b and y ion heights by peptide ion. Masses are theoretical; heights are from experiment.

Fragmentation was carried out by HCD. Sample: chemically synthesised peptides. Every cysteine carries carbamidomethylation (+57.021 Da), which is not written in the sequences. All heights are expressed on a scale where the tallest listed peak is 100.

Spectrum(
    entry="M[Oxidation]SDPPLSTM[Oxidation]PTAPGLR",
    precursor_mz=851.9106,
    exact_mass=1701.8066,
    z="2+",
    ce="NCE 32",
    peakList=[(175.119,11,"y1"),(235.075,22,"b2"),(288.203,2,"y2"),(350.102,19,"b3"),(442.277,35,"y4"),(447.154,6,"b4"),(513.314,5,"y5"),(628.837,7,"y12++"),(657.291,6,"b6"),(677.363,100,"y13++"),(711.415,42,"y7"),(744.323,2,"b7"),(845.371,3,"b8"),(858.450,11,"y8"),(959.498,10,"y9"),(1046.530,23,"y10"),(1159.614,5,"y11"),(1256.667,16,"y12"),(1353.719,18,"y13")]
)

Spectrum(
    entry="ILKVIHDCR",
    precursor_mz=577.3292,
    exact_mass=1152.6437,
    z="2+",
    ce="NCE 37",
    peakList=[(175.119,13,"y1"),(227.175,8,"b2"),(294.121,8,"y4++"),(335.150,100,"y2"),(350.663,7,"y5++"),(355.270,6,"b3"),(400.198,6,"y6++"),(450.177,15,"y3"),(454.339,23,"b4"),(464.245,23,"y7++"),(520.787,11,"y8++"),(567.423,3,"b5"),(587.235,49,"y4"),(700.320,77,"y5"),(704.482,2,"b6"),(799.388,73,"y6"),(819.509,2,"b7"),(927.483,49,"y7"),(1040.567,6,"y8")]
)

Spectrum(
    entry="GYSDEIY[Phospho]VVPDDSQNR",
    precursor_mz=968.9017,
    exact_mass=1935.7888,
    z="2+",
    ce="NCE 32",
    peakList=[(175.119,2,"y1"),(221.092,3,"b2"),(289.162,1,"y2"),(417.220,1,"y3"),(423.151,2,"b4"),(504.252,12,"y4"),(552.194,4,"b5"),(619.279,14,"y5"),(665.278,3,"b6"),(734.306,3,"y6"),(831.359,100,"y7"),(908.307,4,"b7"),(930.428,29,"y8"),(1007.376,5,"b8"),(1029.496,20,"y9"),(1106.444,1,"b9"),(1272.526,21,"y10"),(1385.610,6,"y11"),(1629.679,1,"y13")]
)

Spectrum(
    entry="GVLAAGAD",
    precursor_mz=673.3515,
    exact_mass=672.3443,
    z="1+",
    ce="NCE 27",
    peakList=[(134.045,5,"y1"),(270.181,30,"b3"),(333.140,28,"y4"),(341.218,61,"b4"),(404.178,40,"y5"),(412.255,82,"b5"),(469.277,44,"b6"),(517.262,29,"y6"),(540.314,100,"b7")]
)

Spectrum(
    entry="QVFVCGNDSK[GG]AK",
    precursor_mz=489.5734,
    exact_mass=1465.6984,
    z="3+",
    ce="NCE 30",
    peakList=[(147.113,36,"y1"),(218.150,48,"y2"),(228.134,34,"b2"),(274.164,4,"y4++"),(331.677,6,"y5++"),(375.203,31,"b3"),(388.698,6,"y6++"),(417.209,3,"y7++"),(460.288,60,"y3"),(474.271,30,"b4"),(497.225,90,"y8++"),(546.759,17,"y9++"),(547.320,100,"y4"),(620.293,11,"y10++"),(634.302,6,"b5"),(662.347,99,"y5"),(691.323,5,"b6"),(776.390,41,"y6"),(833.411,79,"y7"),(920.393,3,"b8"),(993.442,42,"y8"),(1092.510,5,"y9")]
)

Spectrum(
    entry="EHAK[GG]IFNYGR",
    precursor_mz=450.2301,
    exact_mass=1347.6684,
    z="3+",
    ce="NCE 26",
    peakList=[(175.119,4,"y1"),(198.106,2,"y3++"),(232.140,24,"y2"),(255.127,2,"y4++"),(267.109,18,"b2"),(290.646,4,"b4++"),(328.661,9,"y5++"),(338.146,6,"b3"),(347.188,6,"b5++"),(385.203,1,"y6++"),(395.204,64,"y3"),(420.722,5,"b6++"),(506.272,2,"y7++"),(509.247,100,"y4"),(541.791,8,"y8++"),(580.284,11,"b4"),(610.320,3,"y9++"),(656.315,69,"y5"),(693.368,15,"b5"),(769.399,13,"y6"),(840.436,4,"b6"),(954.479,1,"b7")]
)

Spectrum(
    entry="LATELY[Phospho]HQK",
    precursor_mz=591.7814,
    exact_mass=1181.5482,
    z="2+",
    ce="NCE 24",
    peakList=[(147.113,17,"y1"),(185.128,20,"b2"),(275.171,4,"y2"),(286.176,8,"b3"),(412.230,7,"y3"),(415.219,7,"b4"),(449.197,2,"y6++"),(499.721,100,"y7++"),(528.303,2,"b5"),(535.239,33,"y8++"),(655.260,27,"y4"),(768.344,24,"y5"),(897.387,13,"y6"),(908.391,4,"b7"),(998.434,34,"y7"),(1036.450,5,"b8"),(1069.471,6,"y8")]
)

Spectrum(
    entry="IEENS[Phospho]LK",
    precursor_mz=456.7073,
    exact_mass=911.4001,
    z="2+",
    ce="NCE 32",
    peakList=[(147.113,100,"y1"),(243.134,76,"b2"),(260.197,53,"y2"),(427.195,13,"y3"),(541.238,15,"y4"),(670.281,28,"y5"),(799.323,73,"y6")]
)

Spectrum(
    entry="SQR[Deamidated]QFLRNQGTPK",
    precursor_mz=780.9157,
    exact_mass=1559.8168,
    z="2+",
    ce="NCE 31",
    peakList=[(147.113,5,"y1"),(216.098,20,"b2"),(244.166,100,"y2"),(345.213,4,"y3"),(373.183,4,"b3"),(644.336,4,"y6"),(673.370,4,"y11++"),(737.400,8,"y12++"),(800.437,11,"y7"),(917.495,4,"b7"),(1031.538,4,"b8"),(1060.590,12,"y9"),(1159.597,8,"b9"),(1188.648,12,"y10"),(1216.618,5,"b10"),(1317.666,49,"b11")]
)

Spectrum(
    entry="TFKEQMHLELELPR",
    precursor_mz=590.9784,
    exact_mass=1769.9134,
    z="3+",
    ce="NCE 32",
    peakList=[(175.119,12,"y1"),(249.123,17,"b2"),(272.172,14,"y2"),(385.256,21,"y3"),(451.713,14,"b7++"),(503.788,14,"y8++"),(514.298,18,"y4"),(569.308,8,"y9++"),(572.776,6,"b9++"),(627.382,41,"y5"),(629.318,3,"b10++"),(633.337,9,"y10++"),(634.320,2,"b5"),(693.840,2,"b11++"),(697.858,41,"y11++"),(756.425,59,"y6"),(761.906,100,"y12++"),(765.360,8,"b6"),(835.440,9,"y13++"),(869.509,47,"y7"),(902.419,6,"b7"),(1006.568,20,"y8"),(1137.609,6,"y9")]
)

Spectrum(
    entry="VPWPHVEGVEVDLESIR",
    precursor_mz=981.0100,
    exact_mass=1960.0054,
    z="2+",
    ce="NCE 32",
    peakList=[(175.119,19,"y1"),(197.128,28,"b2"),(375.235,12,"y3"),(383.208,16,"b3"),(480.261,6,"b4"),(504.278,3,"y4"),(617.362,34,"y5"),(716.388,9,"b6"),(732.389,6,"y6"),(741.383,38,"y13++"),(789.910,100,"y14++"),(831.457,9,"y7"),(845.430,6,"b7"),(882.949,16,"y15++"),(931.476,16,"y16++"),(960.500,16,"y8"),(1059.568,3,"y9"),(1116.589,25,"y10"),(1245.632,41,"y11"),(1344.701,28,"y12"),(1481.759,9,"y13"),(1578.812,19,"y14"),(1764.891,3,"y15")]
)

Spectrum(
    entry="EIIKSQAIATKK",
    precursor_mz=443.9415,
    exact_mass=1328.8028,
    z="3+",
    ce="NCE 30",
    peakList=[(147.113,8,"y1"),(224.150,8,"y4++"),(243.134,6,"b2"),(275.208,13,"y2"),(280.692,10,"y5++"),(376.255,21,"y3"),(423.756,5,"y8++"),(447.293,100,"y4"),(487.803,37,"y9++"),(528.308,11,"b10++"),(544.345,37,"y10++"),(560.377,30,"y5"),(592.356,2,"b11++"),(600.887,4,"y11++"),(631.414,14,"y6"),(699.404,2,"b6"),(759.472,2,"y7"),(770.441,4,"b7"),(846.504,16,"y8"),(974.599,1,"y9")]
)